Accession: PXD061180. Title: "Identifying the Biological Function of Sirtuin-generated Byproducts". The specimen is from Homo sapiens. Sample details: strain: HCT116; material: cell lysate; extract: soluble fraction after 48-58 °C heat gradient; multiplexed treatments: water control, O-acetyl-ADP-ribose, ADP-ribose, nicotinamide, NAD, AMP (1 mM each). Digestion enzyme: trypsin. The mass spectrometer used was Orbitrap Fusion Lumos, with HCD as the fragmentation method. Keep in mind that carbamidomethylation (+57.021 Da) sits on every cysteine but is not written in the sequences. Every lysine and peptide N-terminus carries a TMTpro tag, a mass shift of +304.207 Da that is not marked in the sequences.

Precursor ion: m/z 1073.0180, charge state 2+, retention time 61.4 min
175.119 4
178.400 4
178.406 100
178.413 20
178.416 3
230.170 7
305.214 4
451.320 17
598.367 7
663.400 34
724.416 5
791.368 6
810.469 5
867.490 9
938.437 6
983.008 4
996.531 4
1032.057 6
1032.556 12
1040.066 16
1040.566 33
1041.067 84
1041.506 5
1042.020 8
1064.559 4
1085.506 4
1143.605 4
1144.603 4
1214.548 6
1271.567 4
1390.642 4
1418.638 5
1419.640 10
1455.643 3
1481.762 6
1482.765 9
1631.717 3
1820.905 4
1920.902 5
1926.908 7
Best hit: M(ox)CNEFFEGFPDK, probable
Chemical formula: C84[13C]14H143N17[15N]4O28S2; Monoisotopic mass: 2144.0204 Da; Precursor mass error: +0.5 ppm; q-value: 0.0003; Source protein: Protein S100-A4 (S100A4, P26447); Location: 85-96; Species: Homo sapiens; Specificity: one end was not made by the enzyme; Order not fixed by the main ion series: M1-F5, P10-D11
Marked peaks:
cleaved tag: 305.21
y1: 451.32
y3: 663.40
b4-CH4SO: 791.37
y4: 810.47
y5: 867.49
b5-CH4SO: 938.44
y6: 996.53
b6-CH4SO: 1085.51
y7: 1143.61
y7 iso1: 1144.60
b7-CH4SO: 1214.55
b8-CH4SO: 1271.57
b9-CH4SO: 1418.64